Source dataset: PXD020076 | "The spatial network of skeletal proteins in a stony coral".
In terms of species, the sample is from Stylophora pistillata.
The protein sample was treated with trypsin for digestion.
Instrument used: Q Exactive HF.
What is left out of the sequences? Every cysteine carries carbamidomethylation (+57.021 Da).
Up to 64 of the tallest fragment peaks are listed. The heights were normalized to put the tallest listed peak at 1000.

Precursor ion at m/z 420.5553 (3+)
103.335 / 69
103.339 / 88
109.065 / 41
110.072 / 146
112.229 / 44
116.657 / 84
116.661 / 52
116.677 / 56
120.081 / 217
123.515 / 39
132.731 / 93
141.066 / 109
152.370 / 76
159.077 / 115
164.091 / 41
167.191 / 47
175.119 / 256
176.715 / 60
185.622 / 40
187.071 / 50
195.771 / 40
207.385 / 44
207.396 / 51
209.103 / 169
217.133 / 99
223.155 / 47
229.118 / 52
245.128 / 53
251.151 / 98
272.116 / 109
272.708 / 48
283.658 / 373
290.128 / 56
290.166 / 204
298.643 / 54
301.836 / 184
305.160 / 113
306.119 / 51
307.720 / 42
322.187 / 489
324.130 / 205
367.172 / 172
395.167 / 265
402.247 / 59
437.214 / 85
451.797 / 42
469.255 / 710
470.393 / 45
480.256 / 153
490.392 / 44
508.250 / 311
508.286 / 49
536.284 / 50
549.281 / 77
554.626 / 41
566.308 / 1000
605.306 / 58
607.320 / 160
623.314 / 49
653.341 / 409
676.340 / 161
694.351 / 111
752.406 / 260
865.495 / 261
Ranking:
* ADAHLVSPFFR (0.98)
PTMs: none; Calculated mass: 1258.6459 Da; Explained intensity: 74%; Protein match: MAM and LDL-receptor class A domain-containing protein 1 (MALRD1, A0A2B4S394); Position in protein: 6327-6337; Protein's organism: Stylophora pistillata
Identified fragments: y1 at 175.119, y2 at 322.187, y3 at 469.255, y4 at 566.308, y4²⁺ at 283.658, y5 at 653.341, y6 at 752.406, y7 at 865.495, b2 at 187.071, b4 at 395.167, b5 at 508.250, b6 at 607.320, b7 at 694.351, y2-NH3 at 305.160, y4-NH3 at 549.281, b7-H2O at 676.340, a2 at 159.077, a4 at 367.172, a5 at 480.256, internal-AH at 209.103, internal-PF-CO at 217.133, internal-HL-CO at 223.155, internal-PF at 245.128, internal-HL at 251.151, internal-DAH at 324.130, internal-DAHL at 437.214, imm. H at 110.072, imm. F at 120.081